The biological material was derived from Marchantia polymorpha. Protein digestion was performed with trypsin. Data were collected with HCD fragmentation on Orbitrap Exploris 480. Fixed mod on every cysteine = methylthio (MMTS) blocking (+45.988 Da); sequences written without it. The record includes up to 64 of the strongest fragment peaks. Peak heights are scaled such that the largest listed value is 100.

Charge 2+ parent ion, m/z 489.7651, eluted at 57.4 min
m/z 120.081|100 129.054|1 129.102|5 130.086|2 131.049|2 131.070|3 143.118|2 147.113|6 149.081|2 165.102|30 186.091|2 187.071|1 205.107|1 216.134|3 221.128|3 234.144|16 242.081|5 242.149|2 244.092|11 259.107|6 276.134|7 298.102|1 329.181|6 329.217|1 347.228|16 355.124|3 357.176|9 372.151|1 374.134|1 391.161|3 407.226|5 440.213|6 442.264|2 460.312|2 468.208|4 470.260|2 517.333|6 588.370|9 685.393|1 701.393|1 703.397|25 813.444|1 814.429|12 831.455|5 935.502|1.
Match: FQDAGILSK, probability 0.99
Matched intensity: 77%
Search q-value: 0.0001
Observed mass: 977.516 Da
Stretches of unproven order: none
Matched peaks: 120.081 Imm-F; 129.102 y1-H2O; 130.086 y1-NH3; 147.113 y1; 187.071 DA internal; 216.134 y2-H2O; 234.144 y2; 242.149 AGI internal; 244.092 QD internal; 259.107 b2-NH3; 276.134 b2; 329.217 y3-H2O; 347.228 y3; 357.176 DAGI internal; 372.151 QDAG internal; 374.134 b3-NH3; 391.161 b3; 407.226 y8-H2O 2+; 460.312 y4; 517.333 y5; 588.370 y6; 685.393 y7-H2O; 703.397 y7; 813.444 y8-H2O; 814.429 y8-NH3; 831.455 y8